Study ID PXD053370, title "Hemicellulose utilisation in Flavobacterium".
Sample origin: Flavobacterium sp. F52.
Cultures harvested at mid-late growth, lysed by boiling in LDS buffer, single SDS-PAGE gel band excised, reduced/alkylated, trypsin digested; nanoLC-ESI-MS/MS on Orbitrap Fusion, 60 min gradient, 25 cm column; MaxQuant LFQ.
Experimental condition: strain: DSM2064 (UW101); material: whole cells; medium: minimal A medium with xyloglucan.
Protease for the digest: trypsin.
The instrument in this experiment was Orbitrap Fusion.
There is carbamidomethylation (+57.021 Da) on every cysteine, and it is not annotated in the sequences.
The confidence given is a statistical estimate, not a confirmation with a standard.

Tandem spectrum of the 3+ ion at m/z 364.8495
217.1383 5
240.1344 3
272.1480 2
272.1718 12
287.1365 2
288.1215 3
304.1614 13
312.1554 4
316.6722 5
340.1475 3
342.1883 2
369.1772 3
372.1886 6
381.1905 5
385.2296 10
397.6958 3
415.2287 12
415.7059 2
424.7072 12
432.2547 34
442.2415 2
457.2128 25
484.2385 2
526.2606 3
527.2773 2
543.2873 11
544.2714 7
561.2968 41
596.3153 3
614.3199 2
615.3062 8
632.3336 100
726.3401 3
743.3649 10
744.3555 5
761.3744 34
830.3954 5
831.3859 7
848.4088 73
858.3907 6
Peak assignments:
304.16: y2
432.25: y3
561.30: y4
632.33: y5
316.67: y5^2
761.37: y6
381.19: y6^2
848.41: y7
424.71: y7^2
287.14: y2-NH3
415.23: y3-NH3
543.29: y4-H2O
544.27: y4-NH3
272.15: y4-H2O^2
614.32: y5-H2O
615.31: y5-NH3
743.36: y6-H2O
744.36: y6-NH3
372.19: y6-H2O^2
830.40: y7-H2O
831.39: y7-NH3
415.71: y7-H2O^2
217.14: a2
Likeliest peptide: MISEAEKER, high, 99%
Modifications: none
Chemical formula: C44H77N13O17S
Monoisotopic mass: 1091.5281 Da
Precursor mass error: -1.3 ppm
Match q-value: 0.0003
Observed mass: 1091.527 Da
Order taken from the database: M1-I2, E8-R9